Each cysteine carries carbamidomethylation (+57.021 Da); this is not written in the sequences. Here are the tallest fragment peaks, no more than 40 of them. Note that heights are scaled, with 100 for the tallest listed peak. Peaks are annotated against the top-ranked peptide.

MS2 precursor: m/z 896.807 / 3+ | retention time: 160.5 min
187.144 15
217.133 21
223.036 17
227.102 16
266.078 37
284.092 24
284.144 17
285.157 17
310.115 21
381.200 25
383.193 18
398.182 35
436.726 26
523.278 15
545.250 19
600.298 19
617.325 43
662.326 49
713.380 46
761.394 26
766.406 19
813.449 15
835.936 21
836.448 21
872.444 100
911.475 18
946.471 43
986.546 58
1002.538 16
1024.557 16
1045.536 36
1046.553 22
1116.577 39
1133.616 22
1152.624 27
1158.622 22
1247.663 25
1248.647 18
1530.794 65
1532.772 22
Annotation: 986.546 is y8, 1133.616 is y9 +F, 1247.663 is y10 +N, 1530.794 is y12 +PW, 310.115 is b2 +(+43.01)-HE, 662.326 is b6, 761.394 is b7 +V, 381.200 is b7++, 946.471 is b9 +GQ, 1045.536 is b10 +V, 523.278 is b10++, 1158.622 is b11 +I, 1116.577 is y9-NH3, 545.250 is b5-H2O, 227.102 is int EP, 285.157 is int VGQ, 383.193 is int EPVG, 398.182 is int PWN
Match: (+43.01)-HEPVGVVGQVIPWNFPLLMQAWK
ID confidence: 35%
Measured neutral mass: 2687.399 Da

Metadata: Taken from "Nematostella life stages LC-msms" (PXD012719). The specimen is from Nematostella vectensis. Digestion was done with trypsin. MS instrument: Q Exactive | fragmentation: HCD.